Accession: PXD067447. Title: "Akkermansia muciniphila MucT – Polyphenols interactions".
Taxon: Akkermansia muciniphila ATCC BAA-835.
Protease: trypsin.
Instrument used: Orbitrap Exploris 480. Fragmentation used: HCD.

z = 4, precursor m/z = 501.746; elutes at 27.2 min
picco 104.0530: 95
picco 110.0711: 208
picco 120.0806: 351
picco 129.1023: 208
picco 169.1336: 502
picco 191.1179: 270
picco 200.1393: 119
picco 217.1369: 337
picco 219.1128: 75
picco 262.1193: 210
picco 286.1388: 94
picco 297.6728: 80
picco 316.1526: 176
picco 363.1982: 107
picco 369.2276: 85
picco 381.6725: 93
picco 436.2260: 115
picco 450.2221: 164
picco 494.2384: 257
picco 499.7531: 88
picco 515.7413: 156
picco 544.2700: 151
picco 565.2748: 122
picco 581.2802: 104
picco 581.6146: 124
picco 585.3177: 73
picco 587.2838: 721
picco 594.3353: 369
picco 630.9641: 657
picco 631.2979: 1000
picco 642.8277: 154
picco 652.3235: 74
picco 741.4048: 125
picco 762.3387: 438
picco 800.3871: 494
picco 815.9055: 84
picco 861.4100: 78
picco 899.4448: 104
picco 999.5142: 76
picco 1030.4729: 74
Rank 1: LMEIERFSHVMHMTSR (confident)
Modifications: none
Chemical formula: C85H138N26O24S3
Backbone bonds with an ion: 9 of 15
Source protein: Anthranilate synthase (Amuc_1531, B2ULG5)
Organism: Akkermansia muciniphila
Measured neutral mass: 2002.955 Da
Assignments:
104.0530,immonium M
110.0711,immonium H
120.0806,immonium F
217.1369,a2
316.1526,y5^2
363.1982,y3
381.6725,y6^2
494.2384,y4
544.2700,y13^3
581.6146,b14^3
587.2838,y14^3
630.9641,y15^3
631.2979,y5
762.3387,y6
815.9055,y13^2
861.4100,y7